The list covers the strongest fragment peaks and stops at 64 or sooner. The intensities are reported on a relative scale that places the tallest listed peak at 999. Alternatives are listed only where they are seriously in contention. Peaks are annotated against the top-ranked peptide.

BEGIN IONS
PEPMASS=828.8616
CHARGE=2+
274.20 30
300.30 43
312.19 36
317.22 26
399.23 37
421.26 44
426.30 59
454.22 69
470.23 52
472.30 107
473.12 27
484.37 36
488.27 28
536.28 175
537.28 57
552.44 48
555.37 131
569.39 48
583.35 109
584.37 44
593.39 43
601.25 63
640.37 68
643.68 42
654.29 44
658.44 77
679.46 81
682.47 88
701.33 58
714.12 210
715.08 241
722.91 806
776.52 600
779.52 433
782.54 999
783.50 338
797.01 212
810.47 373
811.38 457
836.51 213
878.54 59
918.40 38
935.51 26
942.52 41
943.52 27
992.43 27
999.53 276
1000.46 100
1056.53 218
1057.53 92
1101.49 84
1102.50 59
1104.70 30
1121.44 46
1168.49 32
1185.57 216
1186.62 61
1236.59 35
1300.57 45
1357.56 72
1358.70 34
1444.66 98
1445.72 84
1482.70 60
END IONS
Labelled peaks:
| m/z | ion |
|---|---|
| 274.20 | y2 |
| 421.26 | y3 |
| 536.28 | y4 |
| 836.51 | y6 |
| 999.53 | y7 |
| 1056.53 | y8 |
| 1185.57 | y9 |
| 593.39 | y9(2+) |
| 1300.57 | y10 |
| 1357.56 | y11 |
| 679.46 | y11(2+) |
| 1444.66 | y12 |
| 722.91 | y12(2+) |
| 779.52 | y13(2+) |
| 300.30 | b3 |
| 472.30 | b5 |
| 601.25 | b6 |
| 658.44 | b7 |
| 935.51 | b9 |
| 1121.44 | b10 |
| 1236.59 | b11 |
| 1482.70 | b13 |
| 1168.49 | y9-NH3 |
| 714.12 | y12-H2O(2+) |
| 454.22 | b5-H2O |
| 583.35 | b6-H2O |
| 640.37 | b7-H2O |
| 918.40 | b9-NH3 |
| 473.12 | b5 M+1 |
| 537.28 | y4 M+1 |
| 584.37 | b6-H2O M+1 |
| 1000.46 | y7 M+1 |
| 1057.53 | y8 M+1 |
| 1186.62 | y9 M+1 |
| 1358.70 | y11 M+1 |
| 1445.72 | y12 M+1 |
Ranking: {"VLSGDEGYNE(+57.02)DM(+15.99)VR": "70%", "something else": "30%"}

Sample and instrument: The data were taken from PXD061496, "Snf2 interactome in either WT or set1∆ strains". The sample was obtained from Saccharomyces cerevisiae. Conditions of this sample: material: Snf2-GFP affinity purification; extract: GFP nanobody pull-down, in-gel trypsin digest. Protease used: trypsin. Measured on Orbitrap Fusion. The fragment scans are low resolution (about ±0.5 m/z).